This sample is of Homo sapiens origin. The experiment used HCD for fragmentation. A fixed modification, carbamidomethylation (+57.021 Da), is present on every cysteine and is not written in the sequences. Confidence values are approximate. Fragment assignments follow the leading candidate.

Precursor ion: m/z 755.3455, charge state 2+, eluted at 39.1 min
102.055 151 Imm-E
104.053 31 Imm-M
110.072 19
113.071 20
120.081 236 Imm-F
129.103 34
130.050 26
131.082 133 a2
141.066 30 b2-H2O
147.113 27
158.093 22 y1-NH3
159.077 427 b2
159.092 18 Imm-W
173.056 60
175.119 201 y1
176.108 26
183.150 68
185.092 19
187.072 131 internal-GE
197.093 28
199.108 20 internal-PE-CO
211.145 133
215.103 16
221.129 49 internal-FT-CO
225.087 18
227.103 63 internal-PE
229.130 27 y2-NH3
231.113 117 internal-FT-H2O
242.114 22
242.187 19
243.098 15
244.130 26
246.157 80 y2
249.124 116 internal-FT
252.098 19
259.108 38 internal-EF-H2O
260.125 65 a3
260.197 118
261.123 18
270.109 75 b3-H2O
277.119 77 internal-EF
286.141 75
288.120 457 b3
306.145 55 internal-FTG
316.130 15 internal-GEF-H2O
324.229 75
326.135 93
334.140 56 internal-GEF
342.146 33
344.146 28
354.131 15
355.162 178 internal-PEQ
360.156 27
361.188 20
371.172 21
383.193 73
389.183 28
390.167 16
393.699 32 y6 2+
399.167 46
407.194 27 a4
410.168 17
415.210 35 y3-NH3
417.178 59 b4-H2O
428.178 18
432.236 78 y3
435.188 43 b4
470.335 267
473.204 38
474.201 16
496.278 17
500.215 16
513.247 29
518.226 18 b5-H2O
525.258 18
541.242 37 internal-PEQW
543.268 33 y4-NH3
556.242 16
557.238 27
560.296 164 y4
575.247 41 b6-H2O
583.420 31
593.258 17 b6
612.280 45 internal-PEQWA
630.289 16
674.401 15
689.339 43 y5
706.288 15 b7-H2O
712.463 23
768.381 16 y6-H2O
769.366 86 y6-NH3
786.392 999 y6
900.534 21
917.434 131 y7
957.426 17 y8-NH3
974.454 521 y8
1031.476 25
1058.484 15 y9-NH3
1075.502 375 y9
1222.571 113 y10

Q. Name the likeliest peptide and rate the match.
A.
- TGEFTGMPEQWAR (confidence 99%)

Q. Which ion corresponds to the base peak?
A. For m/z 786.392, the assignment is y6: the last 6 residues (PEQWAR), charge 1+.

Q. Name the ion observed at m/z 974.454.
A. m/z: 974.454 | Ion: y8 | Description: the last 8 residues (GMPEQWAR), charge 1+

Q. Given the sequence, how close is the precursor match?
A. The calculated m/z equals 755.3432; accordingly, the error equals +3.1 ppm.